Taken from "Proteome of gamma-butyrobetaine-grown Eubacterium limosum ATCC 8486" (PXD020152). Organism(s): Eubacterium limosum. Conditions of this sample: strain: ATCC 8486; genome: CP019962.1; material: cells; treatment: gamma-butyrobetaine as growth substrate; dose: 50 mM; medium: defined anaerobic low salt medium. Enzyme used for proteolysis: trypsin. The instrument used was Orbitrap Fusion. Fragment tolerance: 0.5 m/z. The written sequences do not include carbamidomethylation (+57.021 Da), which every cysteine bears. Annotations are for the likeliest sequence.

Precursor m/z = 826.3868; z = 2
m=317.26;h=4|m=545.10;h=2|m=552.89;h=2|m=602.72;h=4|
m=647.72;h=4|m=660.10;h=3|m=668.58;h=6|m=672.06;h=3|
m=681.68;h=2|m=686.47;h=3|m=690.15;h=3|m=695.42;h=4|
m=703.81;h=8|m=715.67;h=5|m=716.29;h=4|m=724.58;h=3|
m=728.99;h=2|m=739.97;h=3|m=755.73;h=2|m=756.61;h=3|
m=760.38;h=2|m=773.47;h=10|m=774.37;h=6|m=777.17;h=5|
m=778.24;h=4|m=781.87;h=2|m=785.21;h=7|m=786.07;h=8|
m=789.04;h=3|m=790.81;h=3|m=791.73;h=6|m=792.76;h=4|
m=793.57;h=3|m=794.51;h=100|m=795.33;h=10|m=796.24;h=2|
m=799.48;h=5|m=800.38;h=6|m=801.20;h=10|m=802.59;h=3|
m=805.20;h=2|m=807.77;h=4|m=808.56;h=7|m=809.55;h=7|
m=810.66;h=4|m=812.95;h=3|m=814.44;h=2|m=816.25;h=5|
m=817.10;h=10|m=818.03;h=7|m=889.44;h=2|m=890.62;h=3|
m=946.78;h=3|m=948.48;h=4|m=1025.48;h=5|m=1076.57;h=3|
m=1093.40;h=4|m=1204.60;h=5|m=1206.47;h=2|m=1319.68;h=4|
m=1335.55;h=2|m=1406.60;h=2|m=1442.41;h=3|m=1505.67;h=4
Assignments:
| m/z | ion |
|---|---|
| 317.26 | y3 +AVK |
| 948.48 | y8 |
| 1204.60 | y10 +KQ |
| 1319.68 | y11 +D |
| 1093.40 | b9 |
| 1206.47 | b10 +L |
| 1335.55 | b11 +E |
| 1406.60 | b12 +A |
| 1505.67 | b13 +V |
| 801.20 | y7-H2O |
| 816.25 | b7-NH3 |
| 817.10 | parent-H2O^2+ |
Suggested sequence: GM[Oxidation]QDKQEEMLEAVK (almost certain)
Modifications: oxidation on M2; Chemical formula: C67H114N18O26S2; Error: -0.2 ppm; Matched intensity: 16%; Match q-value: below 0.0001; Taxon: Eubacterium limosum; Precursor neutral mass: 1650.759 Da; Residues the ladder does not order: G1-Q3, K5-Q6, E7-M9